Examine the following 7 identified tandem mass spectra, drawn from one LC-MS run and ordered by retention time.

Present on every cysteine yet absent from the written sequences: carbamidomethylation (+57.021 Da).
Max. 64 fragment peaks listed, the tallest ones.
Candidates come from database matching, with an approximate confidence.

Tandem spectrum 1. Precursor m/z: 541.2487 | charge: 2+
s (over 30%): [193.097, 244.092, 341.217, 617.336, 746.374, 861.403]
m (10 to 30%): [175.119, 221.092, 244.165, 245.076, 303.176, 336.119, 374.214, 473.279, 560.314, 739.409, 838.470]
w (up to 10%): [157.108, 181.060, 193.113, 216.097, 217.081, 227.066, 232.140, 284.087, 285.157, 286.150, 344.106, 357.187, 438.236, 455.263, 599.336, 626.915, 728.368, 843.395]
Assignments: a2 (193.097) | y7 (617.336) | y9 (861.403) | y8 (746.374) | y4 (374.214) | b2 (221.092) | b3 (336.119) | y6 (560.314) | y5 (473.279) | DE internal (245.076) | y3 (303.176) | y1 (175.119) | DE-CO internal (217.081) | DE-H2O internal (227.066) | y8-H2O (728.368) | y9-H2O (843.395) | y4-NH3 (357.187) | y2 (232.140) | y3-NH3 (286.150) | y1-H2O (157.108)
Putative peptide: GYDEGSVAAGR
Conf.: 99%
Backbone bonds with an ion: 9 of 10

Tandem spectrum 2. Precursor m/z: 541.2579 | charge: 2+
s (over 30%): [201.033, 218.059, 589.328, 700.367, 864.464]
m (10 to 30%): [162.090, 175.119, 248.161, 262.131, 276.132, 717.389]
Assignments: b2 (218.059) | y6 (589.328) | y7-NH3 (700.367) | y8 (864.464) | y7 (717.389) | y2 (248.161) | FQ internal (276.132)
Putative peptide: GCFQGANVTK
Conf.: 90%
Backbone bonds with an ion: 4 of 9

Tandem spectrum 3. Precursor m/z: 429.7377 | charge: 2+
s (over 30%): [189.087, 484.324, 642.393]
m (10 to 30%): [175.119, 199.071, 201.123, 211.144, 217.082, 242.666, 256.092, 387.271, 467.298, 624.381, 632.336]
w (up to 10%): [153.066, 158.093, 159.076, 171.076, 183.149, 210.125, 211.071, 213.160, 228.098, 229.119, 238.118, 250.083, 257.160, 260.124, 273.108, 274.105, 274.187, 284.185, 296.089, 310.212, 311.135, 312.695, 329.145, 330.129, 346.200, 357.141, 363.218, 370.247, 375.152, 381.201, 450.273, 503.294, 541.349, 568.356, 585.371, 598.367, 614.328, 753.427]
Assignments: y4 (484.324) | y6 (642.393) | a2 (189.087) | y1 (175.119) | b2-H2O (199.071) | y6-H2O (624.381) | b3-H2O (256.092) | b2 (217.082) | y4++ (242.666) | y4-NH3 (467.298) | y3 (387.271) | PL internal (211.144) | y6-H2O++ (312.695) | y2 (274.187) | y5 (585.371) | PL-CO internal (183.149) | y2-NH3 (257.160) | TG internal (159.076) | PLV internal (310.212) | y1-NH3 (158.093) | y5-H2O++ (284.185) | b4 (375.152) | b3 (274.105) | y3-NH3 (370.247) | y7-H2O++ (363.218) | b4-H2O (357.141) | TGT internal (260.124) | LV internal (213.160)
Putative peptide: DTGTPLVR
Conf.: 99%
Backbone bonds with an ion: 6 of 7

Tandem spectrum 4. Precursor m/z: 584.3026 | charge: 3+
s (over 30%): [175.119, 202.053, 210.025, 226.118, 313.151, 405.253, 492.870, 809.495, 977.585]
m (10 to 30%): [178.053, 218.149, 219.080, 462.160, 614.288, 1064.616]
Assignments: y7 (809.495) | y9 (977.585) | PQ internal (226.118) | y7++ (405.253) | PQS internal (313.151) | b4 (462.160) | y10 (1064.616) | b2 (219.080)
Putative peptide: AM(+15.99)ENPQSPAPAIRPQK
Conf.: 90%
Backbone bonds with an ion: 5 of 15

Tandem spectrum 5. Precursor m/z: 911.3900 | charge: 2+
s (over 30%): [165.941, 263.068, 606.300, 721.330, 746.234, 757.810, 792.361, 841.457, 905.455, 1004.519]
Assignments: y9-CH4SO (1004.519) | y7 (792.361) | y8 (905.455) | y5 (606.300) | y6 (721.330) | b2 (263.068)
Putative peptide: DM(+15.99)QDTFYLADGNLM(+15.99)R
Conf.: 90%
Backbone bonds with an ion: 5 of 14

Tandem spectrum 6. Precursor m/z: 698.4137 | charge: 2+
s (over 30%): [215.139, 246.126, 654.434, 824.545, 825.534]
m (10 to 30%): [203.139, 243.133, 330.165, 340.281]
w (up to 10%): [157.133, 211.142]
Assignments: y6 (654.434) | y8 (824.545) | a2 (215.139) | b2 (243.133) | b3 (330.165) | IP internal (211.142)
Putative peptide: LESEIGIPIVVAR
Conf.: 90%
Backbone bonds with an ion: 4 of 12

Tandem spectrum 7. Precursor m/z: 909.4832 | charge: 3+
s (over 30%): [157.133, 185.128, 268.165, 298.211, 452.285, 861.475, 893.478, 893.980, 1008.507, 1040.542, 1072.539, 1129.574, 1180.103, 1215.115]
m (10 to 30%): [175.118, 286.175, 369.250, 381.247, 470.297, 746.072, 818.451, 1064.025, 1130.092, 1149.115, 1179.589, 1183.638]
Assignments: b2 (185.128) | y16-CH4SO++ (861.475) | b3 (298.211) | a2 (157.133) | b5-H2O (452.285) | y18++ (1008.507) | y19++ (1072.539) | y16++ isotope (893.980) | IAT-H2O internal (268.165) | y22++ (1215.115) | y16++ (893.478) | b4 (369.250) | y21++ (1179.589) | y19-NH3++ (1064.025) | b5 (470.297) | y1 (175.118) | IAT internal (286.175)
Putative peptide: AIIATIQDDSPVLRPEM(+15.99)ATSLALER
Conf.: 90%
Backbone bonds with an ion: 8 of 24

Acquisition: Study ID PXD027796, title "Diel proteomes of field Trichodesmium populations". Hand-picked colonies rinsed in filtered seawater, collected on 0.2 µm filters and flash frozen; SDS protein extraction, tube-gel trypsin digestion; 4 h C18 nanoLC gradient on a Q Exactive HF, MS1 m/z 380-1280, data-dependent acquisition. Conditions of this sample: organism: Trichodesmium; material: colonies of mixed morphology; setting: open ocean surface, subtropical Atlantic; extract: SDS protein extract, tryptic digest. The protein sample was treated with trypsin for digestion. Spectra from Q Exactive HF.